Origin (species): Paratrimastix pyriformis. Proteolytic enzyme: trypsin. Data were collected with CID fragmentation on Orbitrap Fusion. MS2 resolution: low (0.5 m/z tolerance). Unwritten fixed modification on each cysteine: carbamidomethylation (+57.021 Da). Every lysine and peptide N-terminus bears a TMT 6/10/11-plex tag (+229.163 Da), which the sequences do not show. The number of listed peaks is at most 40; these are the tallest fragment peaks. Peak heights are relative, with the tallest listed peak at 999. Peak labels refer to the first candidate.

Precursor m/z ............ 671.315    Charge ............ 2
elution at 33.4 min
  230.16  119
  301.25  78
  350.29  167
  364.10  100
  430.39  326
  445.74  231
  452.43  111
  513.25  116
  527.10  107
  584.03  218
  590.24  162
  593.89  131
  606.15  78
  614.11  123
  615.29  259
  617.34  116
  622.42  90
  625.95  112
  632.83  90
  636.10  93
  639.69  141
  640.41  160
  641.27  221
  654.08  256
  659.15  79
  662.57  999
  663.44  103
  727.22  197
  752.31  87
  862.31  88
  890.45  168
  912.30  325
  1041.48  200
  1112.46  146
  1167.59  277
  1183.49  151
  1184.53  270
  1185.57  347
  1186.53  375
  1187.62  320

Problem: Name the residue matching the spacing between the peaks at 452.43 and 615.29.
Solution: A gap of 162.86 fits tyrosine (Y), residue mass 163.06.

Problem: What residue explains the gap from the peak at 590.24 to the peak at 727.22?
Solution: Delta = 136.98; match: histidine (H) (residue mass 137.06).

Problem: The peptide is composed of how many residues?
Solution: Residue count: 8.

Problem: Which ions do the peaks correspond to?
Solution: b1 301.25, b2 430.39, b5^2 445.74, y3 452.43, b3 590.24, y4 615.29, precursor-H2O^2 662.57, b4 727.22, y5 752.31, b5 890.45, y6 912.30, y7 1041.48, b7 1167.59

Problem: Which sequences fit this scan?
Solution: AECHYYNR (high)

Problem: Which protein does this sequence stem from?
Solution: dihydropyrimidine dehydrogenase (NADP(+)) (PAPYR_2780, A0ABQ8UP25), residues 39 to 46.